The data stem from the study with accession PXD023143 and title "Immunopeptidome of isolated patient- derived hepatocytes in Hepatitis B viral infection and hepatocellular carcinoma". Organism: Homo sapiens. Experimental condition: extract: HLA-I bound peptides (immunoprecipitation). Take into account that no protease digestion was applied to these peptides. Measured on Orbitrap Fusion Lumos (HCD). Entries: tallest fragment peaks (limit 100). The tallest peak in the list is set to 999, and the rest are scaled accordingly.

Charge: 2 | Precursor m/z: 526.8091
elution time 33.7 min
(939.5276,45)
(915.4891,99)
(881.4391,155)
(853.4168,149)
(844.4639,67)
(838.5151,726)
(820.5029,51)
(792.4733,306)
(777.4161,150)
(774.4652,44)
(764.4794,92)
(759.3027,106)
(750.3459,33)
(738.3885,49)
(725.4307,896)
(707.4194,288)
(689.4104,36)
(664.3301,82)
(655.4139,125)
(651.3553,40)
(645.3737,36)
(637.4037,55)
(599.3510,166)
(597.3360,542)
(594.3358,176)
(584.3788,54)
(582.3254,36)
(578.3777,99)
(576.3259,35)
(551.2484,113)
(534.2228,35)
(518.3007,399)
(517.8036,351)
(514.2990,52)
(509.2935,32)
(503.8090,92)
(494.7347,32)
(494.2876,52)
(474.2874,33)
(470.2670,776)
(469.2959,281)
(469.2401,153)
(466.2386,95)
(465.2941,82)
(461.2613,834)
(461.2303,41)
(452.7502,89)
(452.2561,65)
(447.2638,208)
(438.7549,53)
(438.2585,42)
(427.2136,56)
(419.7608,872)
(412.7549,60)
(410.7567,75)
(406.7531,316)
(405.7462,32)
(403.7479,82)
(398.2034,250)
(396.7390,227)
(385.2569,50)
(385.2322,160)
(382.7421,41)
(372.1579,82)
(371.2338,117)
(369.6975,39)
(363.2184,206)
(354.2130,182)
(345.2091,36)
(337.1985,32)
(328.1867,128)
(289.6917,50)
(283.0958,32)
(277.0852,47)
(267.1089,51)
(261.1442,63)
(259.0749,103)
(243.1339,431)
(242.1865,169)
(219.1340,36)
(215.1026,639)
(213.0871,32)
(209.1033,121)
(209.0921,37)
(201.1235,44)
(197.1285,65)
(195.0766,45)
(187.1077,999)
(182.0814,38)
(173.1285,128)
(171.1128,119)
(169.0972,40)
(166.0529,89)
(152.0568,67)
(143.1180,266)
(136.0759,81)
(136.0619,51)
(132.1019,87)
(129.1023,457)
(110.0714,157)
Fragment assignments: 132.1019 (y1); 261.1442 (y2); 398.2034 (y3); 469.2401 (y4); 597.3360 (y5); 725.4307 (y6); 363.2184 (y6++); 838.5151 (y7); 419.7608 (y7++); 469.2959 (y8++); 215.1026 (b2); 328.1867 (b3); 584.3788 (b5); 655.4139 (b6); 792.4733 (b7); 396.7390 (b7++); 461.2613 (b8++); 243.1339 (y2-H2O); 707.4194 (y6-H2O); 354.2130 (y6-H2O++); 820.5029 (y7-H2O); 410.7567 (y7-H2O++); 637.4037 (b6-H2O); 774.4652 (b7-H2O); 452.2561 (b8-H2O++); 452.7502 (b8-NH3++); 187.1077 (a2); 764.4794 (a7); 517.8036 (precursor-H2O++); 518.3007 (precursor-NH3++); 209.1033 (internal AH); 242.1865 (internal LK); 267.1089 (internal HE); 337.1985 (internal KAH); 465.2941 (internal KKAH); 466.2386 (internal KAHE); 110.0714 (H immonium)
Sequence: DVLKKAHEL (prob. 99%)
Modifications: none; Mass error: +1.0 ppm; Intensity explained: 63%; Backbone bonds with an ion: 8 of 8; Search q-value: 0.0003; From protein: Transcobalamin-2 (TCN2, P20062); Species: Homo sapiens; Measured neutral mass: 1051.604 Da; Residues the ladder does not order: none
Another precursor seems to contribute: TVDSHEPRL [z=2] - 201.1235 (b2); 385.2569 (y3); 514.2990 (y4); 651.3553 (y5); 738.3885 (y6); 853.4168 (y7)